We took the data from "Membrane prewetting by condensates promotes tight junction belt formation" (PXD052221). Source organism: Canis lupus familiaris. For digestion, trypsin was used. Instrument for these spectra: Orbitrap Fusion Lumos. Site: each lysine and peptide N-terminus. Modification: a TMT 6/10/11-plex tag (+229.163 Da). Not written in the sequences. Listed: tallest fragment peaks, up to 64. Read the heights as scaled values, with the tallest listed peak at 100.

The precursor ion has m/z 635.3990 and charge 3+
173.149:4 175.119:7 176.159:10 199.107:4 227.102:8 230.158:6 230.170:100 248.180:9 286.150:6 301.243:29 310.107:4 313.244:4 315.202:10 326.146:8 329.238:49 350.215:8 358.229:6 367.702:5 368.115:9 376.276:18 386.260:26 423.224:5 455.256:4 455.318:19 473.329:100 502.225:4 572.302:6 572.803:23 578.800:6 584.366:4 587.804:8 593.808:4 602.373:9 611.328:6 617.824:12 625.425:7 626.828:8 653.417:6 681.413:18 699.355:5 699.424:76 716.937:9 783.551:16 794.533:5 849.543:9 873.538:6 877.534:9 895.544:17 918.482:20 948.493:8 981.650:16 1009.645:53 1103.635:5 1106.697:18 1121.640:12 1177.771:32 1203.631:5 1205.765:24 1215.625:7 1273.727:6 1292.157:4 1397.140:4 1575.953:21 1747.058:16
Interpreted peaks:
376.276  y_1
473.329  y_2
602.373  y_3
699.424  y_4
350.215  y_4^2
895.544  y_6
1121.640  y_8
1575.953  y_10
329.238  b_1
783.551  b_3
1009.645  b_5
1106.697  b_6
1205.765  b_7
455.318  y_2-H2O
584.366  y_3-H2O
681.413  y_4-H2O
877.534  y_6-H2O
1103.635  y_8-H2O
301.243  a_1
981.650  a_5
1177.771  a_7
199.107  internal PE-CO
227.102  internal PE
423.224  internal PEPV
230.170  whole tag
What it could be: {"VPKPEPVPEPK": 0.99}
Calculated monoisotopic mass: 1903.1751 Da | Mass error: +0.0 ppm | Explained intensity: 68% | Bond coverage: 8 of 10 | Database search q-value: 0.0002 | Observed mass: 1903.175 Da | Residues whose order the peaks leave open: P2-K3, P4-E5